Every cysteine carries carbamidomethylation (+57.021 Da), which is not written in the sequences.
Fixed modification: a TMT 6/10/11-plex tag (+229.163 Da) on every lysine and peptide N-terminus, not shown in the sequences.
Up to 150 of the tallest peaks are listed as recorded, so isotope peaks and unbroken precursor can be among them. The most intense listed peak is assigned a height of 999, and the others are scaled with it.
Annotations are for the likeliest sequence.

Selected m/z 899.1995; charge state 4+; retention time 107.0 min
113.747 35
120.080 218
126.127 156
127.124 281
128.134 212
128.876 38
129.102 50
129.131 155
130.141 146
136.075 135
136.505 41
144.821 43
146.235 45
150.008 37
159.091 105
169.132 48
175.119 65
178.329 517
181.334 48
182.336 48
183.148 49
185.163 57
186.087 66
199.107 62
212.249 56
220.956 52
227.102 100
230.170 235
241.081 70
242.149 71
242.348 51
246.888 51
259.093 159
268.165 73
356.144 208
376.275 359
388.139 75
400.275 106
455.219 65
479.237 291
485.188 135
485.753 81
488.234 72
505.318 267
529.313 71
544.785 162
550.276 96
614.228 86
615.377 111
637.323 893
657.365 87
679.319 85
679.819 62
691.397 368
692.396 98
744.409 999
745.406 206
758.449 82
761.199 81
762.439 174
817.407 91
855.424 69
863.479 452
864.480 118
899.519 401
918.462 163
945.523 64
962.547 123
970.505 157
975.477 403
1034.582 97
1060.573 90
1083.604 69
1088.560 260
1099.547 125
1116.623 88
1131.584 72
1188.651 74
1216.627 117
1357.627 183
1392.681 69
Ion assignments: y1 +K 376.275; y2 +E 505.318; y3 +W 691.397; y4 +A 762.439; y5 +T 863.479; y6 +V 962.547; b2 +AV 400.275; b5 +TNE 744.409; b7 +PE 970.505; b8 +E 1099.547; b10 +EE 1357.627; y6-NH3 945.523; y8-CH4SO 1116.623; internal EPE 356.144; internal EPEE 485.188; internal PEEEE 614.228; imm W 159.091; tag ion 230.170; reporter ion 126.127; reporter ion 127.124; reporter ion 128.134; reporter ion 129.131; reporter ion 130.141; y3 13C 692.396; b5 13C 745.406; y5 13C 864.480
Candidate: AVTNEPEEEELATLSEEEIAM(ox)AVTAWEK (90%)
Modifications: oxidation on M21
Chemical formula: C150[13C]8H251N33[15N]2O57S
Backbone bonds with an ion: 11 of 27
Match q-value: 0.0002
From protein: Methionine--tRNA ligase, cytoplasmic (MARS1, P56192)
Taxon: Homo sapiens
Observed mass: 3592.769 Da

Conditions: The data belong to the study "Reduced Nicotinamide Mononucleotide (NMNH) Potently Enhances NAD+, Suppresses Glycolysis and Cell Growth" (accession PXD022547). Sample organism: Homo sapiens. Enzymatic digestion was performed using trypsin. MS2 spectra: HCD, acquired on Orbitrap Fusion Lumos.